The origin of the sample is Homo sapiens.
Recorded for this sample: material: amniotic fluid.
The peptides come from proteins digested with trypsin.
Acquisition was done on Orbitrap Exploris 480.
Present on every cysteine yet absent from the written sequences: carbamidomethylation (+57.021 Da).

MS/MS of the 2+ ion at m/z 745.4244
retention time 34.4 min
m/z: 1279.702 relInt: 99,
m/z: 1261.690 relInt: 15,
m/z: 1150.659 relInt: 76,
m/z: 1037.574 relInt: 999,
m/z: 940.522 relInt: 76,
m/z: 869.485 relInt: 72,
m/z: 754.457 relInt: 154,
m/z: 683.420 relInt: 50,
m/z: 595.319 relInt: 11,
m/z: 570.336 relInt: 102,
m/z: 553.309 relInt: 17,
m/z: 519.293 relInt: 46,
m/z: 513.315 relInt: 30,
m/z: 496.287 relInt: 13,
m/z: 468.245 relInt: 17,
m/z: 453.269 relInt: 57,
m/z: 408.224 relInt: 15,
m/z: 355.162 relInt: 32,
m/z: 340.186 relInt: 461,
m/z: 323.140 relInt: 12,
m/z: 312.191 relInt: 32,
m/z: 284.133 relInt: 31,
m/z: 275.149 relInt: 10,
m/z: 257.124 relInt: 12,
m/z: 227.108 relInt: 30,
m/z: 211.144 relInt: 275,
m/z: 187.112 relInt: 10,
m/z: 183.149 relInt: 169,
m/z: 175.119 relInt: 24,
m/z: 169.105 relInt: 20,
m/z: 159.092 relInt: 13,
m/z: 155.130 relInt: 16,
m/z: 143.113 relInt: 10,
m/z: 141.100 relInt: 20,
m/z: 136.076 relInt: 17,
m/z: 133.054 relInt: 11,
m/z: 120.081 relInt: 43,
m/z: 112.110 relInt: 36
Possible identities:
- [+26.0157]-LAELPADALGPLQR (0.85)
- anything else (0.15)
Modifications: an acetaldehyde adduct on the N-terminus
Calculated monoisotopic mass: 1488.8300 Da
Precursor mass error: +2.8 ppm
Bonds covered: 10 of 13
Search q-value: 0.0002
Assignments:
175.119  y1+ +R
513.315  y4+ +PLQ
570.336  y5+ +G
683.420  y6+ +L
754.457  y7+ +A
869.485  y8+ +D
940.522  y9+ +A
1037.574  y10+ +P
519.293  y10++
1150.659  y11+ +L
1279.702  y12+ +E
211.144  b2+ +[+26.0157]-LA
340.186  b3+ +E
453.269  b4+ +L
496.287  y4-NH3+
553.309  y5-NH3+
1261.690  y12-H2O+
112.110  a1+
183.149  a2+
312.191  a3+
355.162  internal PADA
468.245  internal PADAL